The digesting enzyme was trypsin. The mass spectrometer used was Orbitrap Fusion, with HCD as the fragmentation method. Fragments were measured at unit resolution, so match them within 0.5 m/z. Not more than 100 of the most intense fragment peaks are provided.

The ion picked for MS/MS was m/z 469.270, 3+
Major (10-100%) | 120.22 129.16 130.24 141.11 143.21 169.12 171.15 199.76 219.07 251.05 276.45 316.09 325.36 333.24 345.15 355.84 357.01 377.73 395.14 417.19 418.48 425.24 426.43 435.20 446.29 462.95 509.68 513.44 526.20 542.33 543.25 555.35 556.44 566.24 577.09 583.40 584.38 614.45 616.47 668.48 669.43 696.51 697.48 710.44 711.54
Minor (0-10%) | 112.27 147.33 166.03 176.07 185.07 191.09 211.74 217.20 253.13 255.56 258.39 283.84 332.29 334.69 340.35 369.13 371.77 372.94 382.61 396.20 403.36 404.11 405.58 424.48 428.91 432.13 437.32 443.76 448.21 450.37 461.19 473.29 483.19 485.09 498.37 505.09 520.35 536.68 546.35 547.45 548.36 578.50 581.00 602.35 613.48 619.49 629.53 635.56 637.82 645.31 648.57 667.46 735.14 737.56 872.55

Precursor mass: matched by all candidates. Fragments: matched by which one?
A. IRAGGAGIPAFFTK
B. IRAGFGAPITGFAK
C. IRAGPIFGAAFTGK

Candidate A, IRAGGAGIPAFFTK. Match counts for b and y ions: 12 for A, 6 for B and 4 for C.

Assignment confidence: confident
Fragment matches:
583.40,b7
355.84,y6 2+
710.44,y6
584.38,b7 13C
711.54,y6 13C
129.16,y1-H2O
120.22,Imm-F
696.51,b8
542.33,y4
171.15,b3 2+
395.14,y3
199.76,b4 2+
613.48,y5
437.32,b5-H2O